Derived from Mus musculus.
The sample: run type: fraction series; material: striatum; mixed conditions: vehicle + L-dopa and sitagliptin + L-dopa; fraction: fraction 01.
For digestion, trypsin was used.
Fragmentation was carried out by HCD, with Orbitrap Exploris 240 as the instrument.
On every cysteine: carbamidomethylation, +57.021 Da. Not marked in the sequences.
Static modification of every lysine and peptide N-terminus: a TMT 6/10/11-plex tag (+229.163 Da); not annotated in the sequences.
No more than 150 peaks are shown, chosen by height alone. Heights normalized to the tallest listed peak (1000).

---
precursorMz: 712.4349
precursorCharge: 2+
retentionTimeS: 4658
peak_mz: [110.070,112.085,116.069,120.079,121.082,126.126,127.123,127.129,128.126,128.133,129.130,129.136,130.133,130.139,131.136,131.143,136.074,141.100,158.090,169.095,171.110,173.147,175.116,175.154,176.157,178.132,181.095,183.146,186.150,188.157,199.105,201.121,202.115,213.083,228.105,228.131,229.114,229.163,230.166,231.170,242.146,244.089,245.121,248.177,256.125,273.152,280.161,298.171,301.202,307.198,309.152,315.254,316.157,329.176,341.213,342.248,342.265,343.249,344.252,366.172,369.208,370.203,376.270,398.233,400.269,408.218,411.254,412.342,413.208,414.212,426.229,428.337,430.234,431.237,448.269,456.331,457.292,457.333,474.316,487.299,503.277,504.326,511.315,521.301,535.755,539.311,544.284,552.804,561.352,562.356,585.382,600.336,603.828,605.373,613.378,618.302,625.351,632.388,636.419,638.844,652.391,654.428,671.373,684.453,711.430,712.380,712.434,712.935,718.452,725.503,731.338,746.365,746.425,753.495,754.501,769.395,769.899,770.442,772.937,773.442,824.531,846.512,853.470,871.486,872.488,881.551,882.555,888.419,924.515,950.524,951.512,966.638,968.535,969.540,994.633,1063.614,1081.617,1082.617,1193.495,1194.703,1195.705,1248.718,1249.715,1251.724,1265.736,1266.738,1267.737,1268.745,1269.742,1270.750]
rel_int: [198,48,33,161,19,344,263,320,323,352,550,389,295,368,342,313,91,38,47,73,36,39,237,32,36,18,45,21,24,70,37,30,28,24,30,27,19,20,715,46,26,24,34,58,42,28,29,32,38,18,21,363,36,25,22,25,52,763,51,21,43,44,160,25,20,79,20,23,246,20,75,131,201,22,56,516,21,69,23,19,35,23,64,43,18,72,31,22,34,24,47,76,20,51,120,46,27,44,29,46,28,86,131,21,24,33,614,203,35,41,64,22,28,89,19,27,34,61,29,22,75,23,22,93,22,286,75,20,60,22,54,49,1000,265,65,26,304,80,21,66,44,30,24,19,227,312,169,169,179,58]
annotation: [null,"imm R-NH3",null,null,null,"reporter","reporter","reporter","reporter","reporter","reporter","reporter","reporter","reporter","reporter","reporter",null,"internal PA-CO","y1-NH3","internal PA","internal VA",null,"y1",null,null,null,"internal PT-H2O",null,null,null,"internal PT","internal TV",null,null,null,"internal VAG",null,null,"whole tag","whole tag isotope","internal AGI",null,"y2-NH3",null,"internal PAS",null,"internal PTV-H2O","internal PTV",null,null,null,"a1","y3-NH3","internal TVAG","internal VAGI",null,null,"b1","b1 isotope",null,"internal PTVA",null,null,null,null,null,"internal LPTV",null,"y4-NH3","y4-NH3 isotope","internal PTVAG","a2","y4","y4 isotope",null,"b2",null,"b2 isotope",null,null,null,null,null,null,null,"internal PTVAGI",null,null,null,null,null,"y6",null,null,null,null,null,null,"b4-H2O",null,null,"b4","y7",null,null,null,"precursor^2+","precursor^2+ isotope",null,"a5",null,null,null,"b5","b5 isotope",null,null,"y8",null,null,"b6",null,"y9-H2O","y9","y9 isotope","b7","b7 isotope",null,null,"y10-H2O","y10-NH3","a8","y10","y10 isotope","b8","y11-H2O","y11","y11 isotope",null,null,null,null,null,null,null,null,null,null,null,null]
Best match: LLPTVAGIPASR, 0.99
Modifications: only the fixed ones; Elemental formula: C62[13C]4H115N16[15N]O17; Calculated monoisotopic mass: 1422.8761 Da; Precursor error: -14.7 ppm; Explained intensity: 74%; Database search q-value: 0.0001; Protein: Lethal(3)malignant brain tumor-like protein 3 (L3mbtl3, Q8BLB7); Precursor neutral mass: 1422.855 Da; Residues the ladder does not order: P9-S11